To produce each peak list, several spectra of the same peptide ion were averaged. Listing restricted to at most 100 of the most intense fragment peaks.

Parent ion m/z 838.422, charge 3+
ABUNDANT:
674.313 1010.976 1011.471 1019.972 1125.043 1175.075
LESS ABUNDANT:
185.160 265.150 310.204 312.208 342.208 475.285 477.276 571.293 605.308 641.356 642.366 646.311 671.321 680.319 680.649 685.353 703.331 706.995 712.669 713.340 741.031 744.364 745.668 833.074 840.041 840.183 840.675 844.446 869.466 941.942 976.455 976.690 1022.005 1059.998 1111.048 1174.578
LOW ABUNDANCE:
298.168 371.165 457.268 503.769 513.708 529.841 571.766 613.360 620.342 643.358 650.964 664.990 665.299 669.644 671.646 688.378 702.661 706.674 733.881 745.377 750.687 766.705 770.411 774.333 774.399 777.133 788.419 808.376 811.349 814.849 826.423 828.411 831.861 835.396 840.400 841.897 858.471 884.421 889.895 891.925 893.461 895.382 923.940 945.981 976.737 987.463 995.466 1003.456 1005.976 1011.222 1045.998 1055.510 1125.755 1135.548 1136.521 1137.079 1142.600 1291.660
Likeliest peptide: LEVWLEVESHHFYPNASPLVF
ID confidence: very high, 99%
Lower-ranked matches: none
Modifications: none
Chemical formula: C121H169N27O32
Calculated mass: 2512.2427 Da
Peak annotations:
y2	265.150
y4	475.285
y8	844.446
y11++	646.311
b5	641.356
b6	770.411
b7	869.466
b11++	680.319
b13++	835.396
b16++	976.455
b17++	1019.972
b19++	1125.043
b20++	1174.578
y4-H2O	457.268
y8-H2O	826.423
b11-H2O++	671.321
b17-H2O++	1010.976
b17-NH3++	1011.471
b18-NH3++	1059.998
a5	613.360
int(SPL)	298.168
int(PLV)	310.204
b20++ iso1	1175.075

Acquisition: The sample derives from Zea mays. Fragmentation = CID.